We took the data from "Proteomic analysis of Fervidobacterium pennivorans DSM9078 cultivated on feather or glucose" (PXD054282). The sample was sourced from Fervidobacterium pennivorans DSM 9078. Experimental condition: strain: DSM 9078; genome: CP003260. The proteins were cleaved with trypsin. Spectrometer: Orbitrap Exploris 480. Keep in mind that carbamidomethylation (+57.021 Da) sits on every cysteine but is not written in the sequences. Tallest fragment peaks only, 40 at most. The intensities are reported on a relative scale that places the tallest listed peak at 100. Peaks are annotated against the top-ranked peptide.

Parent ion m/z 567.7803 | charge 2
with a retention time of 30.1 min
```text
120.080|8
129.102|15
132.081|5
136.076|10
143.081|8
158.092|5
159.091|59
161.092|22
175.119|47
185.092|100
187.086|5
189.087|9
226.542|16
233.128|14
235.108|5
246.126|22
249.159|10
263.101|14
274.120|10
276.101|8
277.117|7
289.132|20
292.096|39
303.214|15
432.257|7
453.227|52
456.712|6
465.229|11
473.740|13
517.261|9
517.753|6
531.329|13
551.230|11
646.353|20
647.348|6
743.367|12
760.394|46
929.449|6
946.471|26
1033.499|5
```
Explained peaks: y1 at 175.119 | y2 at 303.214 | y3 at 432.257 | y4 at 531.329 | y5 at 646.353 | y6 at 760.394 | y7 at 946.471 | y7++ at 473.740 | y8 at 1033.499 | y8++ at 517.261 | b2 at 189.087 | y1-NH3 at 158.092 | y6-NH3 at 743.367 | y7-NH3 at 929.449 | y7-NH3++ at 465.229 | a2 at 161.092 | internal SW at 274.120 | imm(W) at 159.091
Possible identities:
1) TSWNDVEKR (99%)
Formula: C48H75N15O17
Share of listed intensity explained: 46%
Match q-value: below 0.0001
From protein: D-aminopeptidase (Ferpe_2064, H9UF17)
Taxon: Fervidobacterium pennivorans
Precursor neutral mass: 1133.546 Da
Stretches of unproven order: none